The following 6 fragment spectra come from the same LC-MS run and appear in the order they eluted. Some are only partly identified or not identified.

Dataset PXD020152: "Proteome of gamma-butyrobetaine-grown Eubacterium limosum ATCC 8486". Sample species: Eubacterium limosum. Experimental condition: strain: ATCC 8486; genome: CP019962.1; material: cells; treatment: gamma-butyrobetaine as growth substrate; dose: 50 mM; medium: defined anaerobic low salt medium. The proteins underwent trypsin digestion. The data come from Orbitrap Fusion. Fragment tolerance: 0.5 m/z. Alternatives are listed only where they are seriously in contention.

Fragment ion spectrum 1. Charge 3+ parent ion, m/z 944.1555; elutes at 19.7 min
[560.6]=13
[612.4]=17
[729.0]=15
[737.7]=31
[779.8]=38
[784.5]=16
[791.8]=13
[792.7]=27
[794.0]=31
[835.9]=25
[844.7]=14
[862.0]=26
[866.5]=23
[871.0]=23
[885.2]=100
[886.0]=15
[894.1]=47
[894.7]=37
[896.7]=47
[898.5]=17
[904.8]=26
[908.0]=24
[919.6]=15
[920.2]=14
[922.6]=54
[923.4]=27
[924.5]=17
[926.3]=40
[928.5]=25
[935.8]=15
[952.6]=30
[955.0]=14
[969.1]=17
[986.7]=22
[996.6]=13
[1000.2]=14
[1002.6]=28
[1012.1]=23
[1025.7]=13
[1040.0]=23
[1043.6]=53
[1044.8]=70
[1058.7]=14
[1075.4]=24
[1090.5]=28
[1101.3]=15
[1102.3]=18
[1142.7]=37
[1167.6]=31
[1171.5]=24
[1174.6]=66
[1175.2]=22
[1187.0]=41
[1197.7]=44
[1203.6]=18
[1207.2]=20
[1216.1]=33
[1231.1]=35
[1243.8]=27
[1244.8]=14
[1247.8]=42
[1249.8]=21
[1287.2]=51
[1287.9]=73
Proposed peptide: IPGHIELLGEGMPEITVGC[Carbamidomethyl]TIEIIHT at M+1, 90%
Intensity explained: 31%; Residues the ladder does not order: I1-M12, P13-E14, T20-I21, H25-T26
Annotation: y5 = 612.4, b14++ = 737.7, b15++ = 794.0, b16++ = 844.7, b17++ = 894.1, b18++ = 922.6, y8 = 986.7, b19++ = 1002.6, y9-H2O = 1025.7, y9 = 1043.6, y10 = 1142.7, b22++ = 1174.6, b23++ = 1231.1, y11 = 1243.8, y11 13C = 1244.8, b12 = 1247.8, b24++ = 1287.2

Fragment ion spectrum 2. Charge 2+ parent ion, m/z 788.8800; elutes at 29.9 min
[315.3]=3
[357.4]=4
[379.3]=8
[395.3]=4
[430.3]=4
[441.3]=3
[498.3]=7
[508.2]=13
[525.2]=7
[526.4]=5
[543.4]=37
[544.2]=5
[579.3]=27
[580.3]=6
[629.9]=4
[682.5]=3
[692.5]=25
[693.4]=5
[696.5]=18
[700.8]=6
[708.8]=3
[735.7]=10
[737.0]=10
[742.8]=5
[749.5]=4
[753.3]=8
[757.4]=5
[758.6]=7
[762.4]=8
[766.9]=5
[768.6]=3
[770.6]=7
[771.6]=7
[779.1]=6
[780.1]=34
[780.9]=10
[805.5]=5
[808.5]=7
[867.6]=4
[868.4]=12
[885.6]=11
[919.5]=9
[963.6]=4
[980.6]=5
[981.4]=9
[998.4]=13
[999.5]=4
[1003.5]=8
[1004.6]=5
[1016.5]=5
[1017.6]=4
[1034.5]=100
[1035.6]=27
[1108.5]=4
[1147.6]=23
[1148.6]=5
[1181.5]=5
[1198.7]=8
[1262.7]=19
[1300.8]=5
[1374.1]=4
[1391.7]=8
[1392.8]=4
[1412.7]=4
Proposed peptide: GQEDIN[Deamidated]NIIAETMK, 95%
Error: +0.3 ppm; Intensity explained: 72%; Residues the ladder does not order: G1-Q2, T12-K14
Annotation: b3 = 315.3, y3 = 379.3, b4 = 430.3, y4 = 508.2, b5-H2O = 525.2, b5 = 543.4, b5 13C = 544.2, y5 = 579.3, y5 13C = 580.3, y6 = 692.5, y6 13C = 693.4, y12++ = 696.5, prec-H2O++ = 780.1, y7 = 805.5, b8-NH3 = 868.4, b8 = 885.6, y8 = 919.5, b9-H2O = 980.6, b9-NH3 = 981.4, b9 = 998.4, b9 13C = 999.5, y9-H2O = 1016.5, y9 = 1034.5, y9 13C = 1035.6, y10 = 1147.6, y10 13C = 1148.6, b11-NH3 = 1181.5, b11 = 1198.7, y11 = 1262.7, y12 = 1391.7, y12 13C = 1392.8, b13-H2O = 1412.7

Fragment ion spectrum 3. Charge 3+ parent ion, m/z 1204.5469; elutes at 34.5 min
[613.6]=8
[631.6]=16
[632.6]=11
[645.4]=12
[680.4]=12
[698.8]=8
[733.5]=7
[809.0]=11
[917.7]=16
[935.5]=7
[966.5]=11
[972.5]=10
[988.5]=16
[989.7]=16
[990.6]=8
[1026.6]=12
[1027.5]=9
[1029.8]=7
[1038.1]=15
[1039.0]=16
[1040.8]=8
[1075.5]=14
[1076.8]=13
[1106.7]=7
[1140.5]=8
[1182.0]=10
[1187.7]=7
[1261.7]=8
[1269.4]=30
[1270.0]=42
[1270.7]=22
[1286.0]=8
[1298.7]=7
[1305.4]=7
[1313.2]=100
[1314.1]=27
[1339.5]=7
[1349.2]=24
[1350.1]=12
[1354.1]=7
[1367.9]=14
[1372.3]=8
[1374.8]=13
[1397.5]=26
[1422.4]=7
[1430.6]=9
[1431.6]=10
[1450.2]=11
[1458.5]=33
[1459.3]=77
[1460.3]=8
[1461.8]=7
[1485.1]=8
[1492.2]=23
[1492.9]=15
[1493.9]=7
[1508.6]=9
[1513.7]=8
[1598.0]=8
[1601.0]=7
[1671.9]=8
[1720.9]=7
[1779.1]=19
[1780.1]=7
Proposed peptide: AANVELVGYASPDN[Deamidated]GGTQYSNESM[Oxidation]IFFSGDAGAVR, 50%
Annotation: y7 = 645.4, b7-NH3 = 680.4, y15++ = 809.0, b9 = 917.7, b10 = 988.5, y10 = 1026.6, y10 13C = 1027.5, b11 = 1075.5, y24++ = 1269.4, b27-H2O++ or a15 = 1431.6, y28++ = 1458.5

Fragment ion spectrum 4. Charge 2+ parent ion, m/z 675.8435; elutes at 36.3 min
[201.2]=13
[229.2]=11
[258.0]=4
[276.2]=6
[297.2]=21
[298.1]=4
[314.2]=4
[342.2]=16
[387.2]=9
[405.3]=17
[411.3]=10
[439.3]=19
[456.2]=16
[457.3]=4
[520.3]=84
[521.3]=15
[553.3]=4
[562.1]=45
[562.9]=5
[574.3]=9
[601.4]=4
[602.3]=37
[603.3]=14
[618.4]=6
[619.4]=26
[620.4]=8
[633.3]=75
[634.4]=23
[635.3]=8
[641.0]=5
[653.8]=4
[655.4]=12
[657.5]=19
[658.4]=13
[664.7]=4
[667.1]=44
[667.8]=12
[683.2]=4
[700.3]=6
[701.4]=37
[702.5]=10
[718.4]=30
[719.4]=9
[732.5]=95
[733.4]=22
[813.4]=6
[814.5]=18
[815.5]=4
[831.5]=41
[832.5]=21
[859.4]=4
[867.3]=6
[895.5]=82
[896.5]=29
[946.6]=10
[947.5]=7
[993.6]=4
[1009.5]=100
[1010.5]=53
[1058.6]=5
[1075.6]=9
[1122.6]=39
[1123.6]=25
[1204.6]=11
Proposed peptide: N[Deamidated]LLNYVIDEEK, 98%
Error: +0.7 ppm; Intensity explained: 89%; Residues the ladder does not order: none
Annotation: a2 = 201.2, b2 = 229.2, y2 = 276.2, a3 = 314.2, b3 = 342.2, y3-H2O = 387.2, y3 = 405.3, b4-NH3 or y7-H2O++ = 439.3, b4 = 456.2, b4 13C = 457.3, y4 = 520.3, y4 13C = 521.3, y9++ = 562.1, b5-H2O = 601.4, b5-NH3 = 602.3, b5-NH3 13C = 603.3, y10++ = 618.4, b5 = 619.4, b5 13C = 620.4, y5 = 633.3, y5 13C = 634.4, prec-H2O++ = 667.1, b6-H2O = 700.3, b6-NH3 = 701.4, b6-NH3 13C = 702.5, b6 = 718.4, b6 13C = 719.4, y6 = 732.5, y6 13C = 733.4, b7-H2O = 813.4, b7-NH3 = 814.5, b7-NH3 13C = 815.5, b7 = 831.5, b7 13C = 832.5, y7 = 895.5, y7 13C = 896.5, b8 = 946.6, b8 13C = 947.5, y8 = 1009.5, y8 13C = 1010.5, b9-NH3 = 1058.6, b9 = 1075.6, y9 = 1122.6, y9 13C = 1123.6, b10 = 1204.6

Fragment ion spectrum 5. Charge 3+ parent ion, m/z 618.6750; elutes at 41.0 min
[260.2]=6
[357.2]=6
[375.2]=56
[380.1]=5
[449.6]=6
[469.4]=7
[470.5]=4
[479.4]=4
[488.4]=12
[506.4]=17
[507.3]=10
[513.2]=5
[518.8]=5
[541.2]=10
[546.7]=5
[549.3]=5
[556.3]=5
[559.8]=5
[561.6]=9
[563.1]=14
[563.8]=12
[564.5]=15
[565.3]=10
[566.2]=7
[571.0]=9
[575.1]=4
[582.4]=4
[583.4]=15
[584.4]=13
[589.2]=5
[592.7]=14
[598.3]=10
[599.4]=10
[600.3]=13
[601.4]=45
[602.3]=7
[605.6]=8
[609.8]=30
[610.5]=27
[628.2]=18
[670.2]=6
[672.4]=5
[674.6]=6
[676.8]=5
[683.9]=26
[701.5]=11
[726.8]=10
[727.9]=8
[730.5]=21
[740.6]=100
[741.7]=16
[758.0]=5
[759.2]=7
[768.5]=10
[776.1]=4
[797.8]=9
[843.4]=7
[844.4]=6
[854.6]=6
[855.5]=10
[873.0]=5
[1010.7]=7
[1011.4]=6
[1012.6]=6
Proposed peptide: N[Deamidated]KLDPEAEILEILDIK, 90%
Error: -0.1 ppm; Intensity explained: 46%; Residues the ladder does not order: N1-E8
Annotation: y2 = 260.2, y3 = 375.2, b8++ = 449.6, y4 = 488.4, b9++ = 506.4, a5 = 541.2, b10++ = 563.1, y5-H2O = 583.4, y5 = 601.4, y5 13C = 602.3, b12++ = 683.9, y6 = 730.5, b13++ = 740.6, b14++ = 797.8, b15++ = 854.6, b9 = 1011.4

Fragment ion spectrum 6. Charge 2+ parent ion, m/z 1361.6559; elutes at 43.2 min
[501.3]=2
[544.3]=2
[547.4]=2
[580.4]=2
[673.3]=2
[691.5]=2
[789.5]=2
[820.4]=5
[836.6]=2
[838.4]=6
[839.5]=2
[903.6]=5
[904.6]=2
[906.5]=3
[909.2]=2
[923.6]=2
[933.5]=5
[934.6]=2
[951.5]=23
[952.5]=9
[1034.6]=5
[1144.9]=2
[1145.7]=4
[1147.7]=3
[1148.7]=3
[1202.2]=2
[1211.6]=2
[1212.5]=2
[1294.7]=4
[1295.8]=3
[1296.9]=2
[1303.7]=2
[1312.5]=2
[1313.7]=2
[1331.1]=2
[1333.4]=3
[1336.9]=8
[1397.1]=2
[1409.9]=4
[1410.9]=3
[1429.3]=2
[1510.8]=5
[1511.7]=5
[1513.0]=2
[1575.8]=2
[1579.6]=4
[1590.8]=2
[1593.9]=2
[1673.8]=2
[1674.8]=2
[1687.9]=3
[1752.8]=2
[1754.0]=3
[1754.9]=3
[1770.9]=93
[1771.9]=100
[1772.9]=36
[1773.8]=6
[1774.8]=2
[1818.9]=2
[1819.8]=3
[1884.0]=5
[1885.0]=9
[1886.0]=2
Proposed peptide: DGFLFEEIPYTDFLMNEITGEIK at M+1, 99%
Intensity explained: 70%; Residues the ladder does not order: G2-F5, D12-F13, E17-I18, T19-K23
Annotation: y5 = 547.4, b5 = 580.4, y7 = 789.5, b7-H2O = 820.4, b7 = 838.4, b7 13C = 839.5, y8 = 903.6, y8 13C = 904.6, b8-H2O = 933.5, b8-H2O 13C = 934.6, b8 = 951.5, b8 13C = 952.5, y9 = 1034.6, y10 = 1147.7, b10 = 1211.6, y22++ = 1303.7, b11 = 1312.5, b11 13C = 1313.7, y13 = 1510.8, y13 13C = 1511.7, y14 = 1673.8, y14 13C = 1674.8, b14 = 1687.9, y15-NH3 = 1754.0, y15-NH3 13C = 1754.9, y15 = 1770.9, y15 13C = 1771.9, b15 = 1818.9, y16 = 1884.0